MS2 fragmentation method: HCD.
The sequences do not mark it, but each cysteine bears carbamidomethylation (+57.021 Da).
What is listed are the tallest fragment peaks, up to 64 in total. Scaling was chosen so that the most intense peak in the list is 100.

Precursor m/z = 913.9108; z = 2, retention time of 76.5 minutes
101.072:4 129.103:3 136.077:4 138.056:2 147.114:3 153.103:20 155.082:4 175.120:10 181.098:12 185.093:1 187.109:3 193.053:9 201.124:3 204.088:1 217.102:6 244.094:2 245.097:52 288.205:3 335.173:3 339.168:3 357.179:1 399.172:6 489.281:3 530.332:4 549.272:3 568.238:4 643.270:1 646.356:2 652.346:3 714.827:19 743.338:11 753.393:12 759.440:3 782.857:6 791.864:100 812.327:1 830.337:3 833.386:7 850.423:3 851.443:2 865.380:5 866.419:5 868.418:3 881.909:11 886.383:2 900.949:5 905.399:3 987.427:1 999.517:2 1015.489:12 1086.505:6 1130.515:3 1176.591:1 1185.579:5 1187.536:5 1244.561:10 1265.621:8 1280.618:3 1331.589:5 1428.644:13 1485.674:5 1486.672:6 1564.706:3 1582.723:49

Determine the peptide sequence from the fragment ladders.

With a charge of 2+, the precursor at m/z 913.9108 amounts to 1825.807 Da as a neutral molecule.

y ladder from the C-terminus, baseline water + proton = 19.018:
y1 175.120: +156.102 = R
y2 288.205: +113.085 = L/I
y4 489.281: +201.076 = maybe N + S; order not shown
y5 652.346: +163.065 = Y
y6 753.393: +101.047 = T
y7 868.418: +115.025 = D
y8 1015.489: +147.071 = F
y9 1130.515: +115.026 = D
y10 1187.536: +57.021 = G
y11 1244.561: +57.025 = G
y12 1331.589: +87.028 = S
y13 1428.644: +97.055 = P
y14 1485.674: +57.030 = G
y15 1582.723: +97.049 = P
MH+ minus the last y ion: 244.09 = maybe M(+15.99) + P; order not shown

b series, reading in from the N-terminus, initial value a proton (1.007):
b2 245.097: +244.090 = maybe M(+15.99) + P; order not shown
b4 399.172: +154.075 = maybe G + P; order not shown
b ion 812.327: +413.155 = unidentified residues

Reading, N- to C-terminus: <244.090>PGPSGGDFDTY<201.076>LR (unresolved stretches are given as masses). Each L may be isoleucine.

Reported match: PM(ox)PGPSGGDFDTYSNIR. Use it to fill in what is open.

The gap of 244.090 is PM(ox), calculated 244.088.
The gap of 201.076 is SN, calculated 201.075.
Calculated mass 1825.794 Da; observed 1825.807 Da.

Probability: 0.99
Ion assignments: {"136.077": "imm(Y)", "155.082": "int. PG", "175.120": "y1", "181.098": "b2-CH4SO", "185.093": "int. PS", "217.102": "a2", "245.097": "b2", "288.205": "y2", "335.173": "b4-CH4SO", "339.168": "int. PGPS", "399.172": "b4", "489.281": "y4", "652.346": "y5", "714.827": "y13++", "743.338": "y14++", "753.393": "y6", "782.857": "y15-H2O++", "791.864": "y15++", "812.327": "b9", "833.386": "y16-CH4SO++", "865.380": "y16++", "868.418": "y7", "881.909": "precursor-CH4SO++", "905.399": "precursor-NH3++", "1015.489": "y8", "1130.515": "y9", "1187.536": "y10", "1244.561": "y11", "1331.589": "y12", "1428.644": "y13", "1485.674": "y14", "1486.672": "y14 isotope", "1564.706": "y15-H2O", "1582.723": "y15"}